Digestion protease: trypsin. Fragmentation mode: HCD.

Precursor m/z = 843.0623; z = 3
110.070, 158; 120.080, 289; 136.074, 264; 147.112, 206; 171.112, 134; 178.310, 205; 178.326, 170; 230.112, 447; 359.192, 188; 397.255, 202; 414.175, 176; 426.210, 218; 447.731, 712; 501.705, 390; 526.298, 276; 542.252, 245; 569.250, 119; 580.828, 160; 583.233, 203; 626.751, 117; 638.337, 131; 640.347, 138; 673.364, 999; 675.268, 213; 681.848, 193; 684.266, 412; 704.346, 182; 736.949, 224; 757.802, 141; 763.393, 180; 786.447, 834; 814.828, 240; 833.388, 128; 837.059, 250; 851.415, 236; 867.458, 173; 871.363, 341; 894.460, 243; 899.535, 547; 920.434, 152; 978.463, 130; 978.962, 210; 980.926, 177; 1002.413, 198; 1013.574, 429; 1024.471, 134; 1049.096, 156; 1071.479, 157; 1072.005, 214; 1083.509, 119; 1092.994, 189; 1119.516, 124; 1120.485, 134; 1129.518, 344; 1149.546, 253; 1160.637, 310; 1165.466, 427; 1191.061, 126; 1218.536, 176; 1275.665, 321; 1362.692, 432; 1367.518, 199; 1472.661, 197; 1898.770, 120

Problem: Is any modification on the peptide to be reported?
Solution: Yes. Modification entry: trioxidation on C8.

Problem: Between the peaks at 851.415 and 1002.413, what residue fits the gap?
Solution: Here the gap is 150.998, a match for cysteine (C) with trioxidation with its residue mass of 150.994.

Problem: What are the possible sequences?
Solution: TQIHSHFC(+47.98)YSDFNLIFEHIK
Assignment confidence: fairly confident

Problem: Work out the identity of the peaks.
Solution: 147.112 is y1, 397.255 is y3, 526.298 is y4, 673.364 is y5, 786.447 is y6, 899.535 is y7, 1013.574 is y8, 1160.637 is y9, 580.828 is y9²⁺, 1275.665 is y10, 638.337 is y10²⁺, 1362.692 is y11, 681.848 is y11²⁺, 763.393 is y12²⁺, 1024.471 is y16²⁺, 1092.994 is y17²⁺, 1149.546 is y18²⁺, 230.112 is b2, 704.346 is b6, 851.415 is b7, 426.210 is b7²⁺, 1002.413 is b8, 501.705 is b8²⁺, 1165.466 is b9, 583.233 is b9²⁺, 626.751 is b10²⁺, 1367.518 is b11, 684.266 is b11²⁺, 757.802 is b12²⁺, 814.828 is b13²⁺, 871.363 is b14²⁺, 675.268 is b11-H2O²⁺, 837.059 is parent-H2O³⁺, 414.175 is int. FEH, 110.070 is imm H, 120.080 is imm F, 136.074 is imm Y